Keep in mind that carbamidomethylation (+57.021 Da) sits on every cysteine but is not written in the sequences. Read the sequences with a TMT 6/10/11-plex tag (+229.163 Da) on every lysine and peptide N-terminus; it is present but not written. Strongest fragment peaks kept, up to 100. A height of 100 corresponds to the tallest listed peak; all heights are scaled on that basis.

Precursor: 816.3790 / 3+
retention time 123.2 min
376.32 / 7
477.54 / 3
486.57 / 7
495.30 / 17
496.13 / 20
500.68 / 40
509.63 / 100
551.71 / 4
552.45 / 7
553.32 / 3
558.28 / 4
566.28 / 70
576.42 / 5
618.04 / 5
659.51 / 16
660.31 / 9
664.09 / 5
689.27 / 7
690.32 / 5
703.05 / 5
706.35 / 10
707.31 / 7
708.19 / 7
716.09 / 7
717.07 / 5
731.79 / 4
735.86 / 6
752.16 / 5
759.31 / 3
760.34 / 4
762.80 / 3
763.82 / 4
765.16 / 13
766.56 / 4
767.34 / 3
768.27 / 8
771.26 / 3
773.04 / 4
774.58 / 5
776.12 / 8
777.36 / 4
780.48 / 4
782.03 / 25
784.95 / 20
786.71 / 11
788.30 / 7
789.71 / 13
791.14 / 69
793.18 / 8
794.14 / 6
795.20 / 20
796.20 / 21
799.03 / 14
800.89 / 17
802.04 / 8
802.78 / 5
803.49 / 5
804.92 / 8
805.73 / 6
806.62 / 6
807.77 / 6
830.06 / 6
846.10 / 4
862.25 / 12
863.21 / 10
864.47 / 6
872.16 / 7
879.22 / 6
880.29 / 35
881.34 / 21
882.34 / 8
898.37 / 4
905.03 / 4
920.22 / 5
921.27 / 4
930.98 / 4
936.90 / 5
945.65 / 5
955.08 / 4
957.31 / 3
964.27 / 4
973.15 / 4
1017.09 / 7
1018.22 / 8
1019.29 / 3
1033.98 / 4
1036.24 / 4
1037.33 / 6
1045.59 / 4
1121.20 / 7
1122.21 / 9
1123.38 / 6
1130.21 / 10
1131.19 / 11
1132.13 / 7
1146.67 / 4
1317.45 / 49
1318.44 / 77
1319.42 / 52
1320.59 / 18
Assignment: EMTDSSHIPVSDMVMYGYR
Conf.: fairly confident
Modifications: only the fixed ones | Error: -0.7 ppm | Cleavages seen: 8 of 18 | Protein match: Bifunctional polynucleotide phosphatase/kinase (PNKP, Q96T60) | Order not shown by the fragments: E1-D4, P9-M13, Y16-R19
Marked peaks: [(509.63, "b7^2+"), (558.28, "y4"), (659.51, "y11^2+"), (689.27, "y5"), (706.35, "b4"), (765.16, "b12^2+ or a5"), (788.30, "y6"), (793.18, "b5"), (862.25, "b6-H2O or y15-H2O^2+"), (880.29, "b6"), (881.34, "b6 M+1"), (1130.21, "b8"), (1317.45, "y11")]

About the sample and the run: Source organism: Homo sapiens. The sample: run type: fraction series; material: hiPSC-derived pancreatic endocrine cells and adult pancreatic islets (mixed in TMT pool); extract: basic pH reversed-phase peptide fraction. Protease: trypsin. The measurements used Orbitrap Fusion as the mass spectrometer and CID for fragmentation. Fragment masses are of low resolution, good to about 0.5 m/z.